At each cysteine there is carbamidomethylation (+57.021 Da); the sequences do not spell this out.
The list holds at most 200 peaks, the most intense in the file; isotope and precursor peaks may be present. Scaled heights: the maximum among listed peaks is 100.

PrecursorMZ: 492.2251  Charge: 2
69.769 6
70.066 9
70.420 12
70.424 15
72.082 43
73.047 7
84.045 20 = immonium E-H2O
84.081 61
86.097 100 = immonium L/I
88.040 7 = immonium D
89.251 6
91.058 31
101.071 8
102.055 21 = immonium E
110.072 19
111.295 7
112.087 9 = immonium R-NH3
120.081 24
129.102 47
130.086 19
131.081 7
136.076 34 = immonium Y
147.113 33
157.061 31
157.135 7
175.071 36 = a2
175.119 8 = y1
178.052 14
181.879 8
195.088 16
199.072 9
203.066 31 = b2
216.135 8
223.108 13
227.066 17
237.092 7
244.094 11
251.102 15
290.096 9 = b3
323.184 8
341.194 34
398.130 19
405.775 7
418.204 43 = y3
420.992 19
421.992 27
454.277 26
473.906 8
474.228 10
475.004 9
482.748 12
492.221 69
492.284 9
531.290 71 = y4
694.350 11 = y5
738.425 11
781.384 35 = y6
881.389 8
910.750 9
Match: SDSYINER
Estimated confidence: secure, 99%
Close rivals: -
Modified residues: none
Molecular formula: C40H62N12O17
Explained intensity: 35%
Order not shown by the fragments: S1-D2, N6-E7

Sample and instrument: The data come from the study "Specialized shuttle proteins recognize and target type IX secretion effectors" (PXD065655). The specimen is from Flavobacterium johnsoniae. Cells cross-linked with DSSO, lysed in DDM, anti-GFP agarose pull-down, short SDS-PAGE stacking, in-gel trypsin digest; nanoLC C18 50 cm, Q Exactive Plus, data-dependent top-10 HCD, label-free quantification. Digestion: trypsin. Recorded on Q Exactive Plus. Charge deconvolution was applied to those fragments whose charge was readable.